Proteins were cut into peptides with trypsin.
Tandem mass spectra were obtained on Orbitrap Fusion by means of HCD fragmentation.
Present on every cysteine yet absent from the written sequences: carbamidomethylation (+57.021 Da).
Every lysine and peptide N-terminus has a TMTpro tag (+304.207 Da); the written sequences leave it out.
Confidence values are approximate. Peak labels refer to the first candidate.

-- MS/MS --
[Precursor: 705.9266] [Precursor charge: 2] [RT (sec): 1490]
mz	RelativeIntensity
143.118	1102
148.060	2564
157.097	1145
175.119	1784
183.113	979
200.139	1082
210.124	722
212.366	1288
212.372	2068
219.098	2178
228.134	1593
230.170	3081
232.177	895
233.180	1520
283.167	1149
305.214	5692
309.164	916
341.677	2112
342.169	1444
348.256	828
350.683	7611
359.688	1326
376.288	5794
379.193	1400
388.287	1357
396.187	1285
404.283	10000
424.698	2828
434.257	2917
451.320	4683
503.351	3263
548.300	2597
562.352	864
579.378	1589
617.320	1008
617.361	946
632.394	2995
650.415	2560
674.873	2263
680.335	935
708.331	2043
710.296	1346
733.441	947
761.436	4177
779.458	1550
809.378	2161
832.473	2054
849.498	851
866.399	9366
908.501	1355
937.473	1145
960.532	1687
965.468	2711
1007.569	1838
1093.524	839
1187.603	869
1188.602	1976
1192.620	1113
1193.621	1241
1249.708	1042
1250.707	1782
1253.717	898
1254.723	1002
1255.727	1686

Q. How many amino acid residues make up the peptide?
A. It contains 7 residues.

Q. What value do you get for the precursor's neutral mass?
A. The m/z less the proton mass (1.00728), all multiplied by 2, is 1409.839 Da.

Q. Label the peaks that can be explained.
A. {"451.320": "y1", "579.378": "y2", "650.415": "y3", "779.458": "y4", "908.501": "y5", "1007.569": "y6", "404.283": "b1", "503.351": "b2", "632.394": "b3", "761.436": "b4", "832.473": "b5", "960.532": "b6", "562.352": "y2-NH3", "376.288": "a1", "733.441": "a4", "305.214": "cleaved tag"}

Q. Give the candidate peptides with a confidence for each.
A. VVEEAQK
Chance of being right: 0.99

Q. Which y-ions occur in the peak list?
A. y1, y2, y3, y4, y5 and y6.

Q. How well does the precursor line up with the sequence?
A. Since the calculated m/z is 705.9260, the error works out to +0.8 ppm.

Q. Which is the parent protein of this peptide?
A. Cortactin-binding protein 2 (Cttnbp2, Q2IBD4), residues 184 to 190.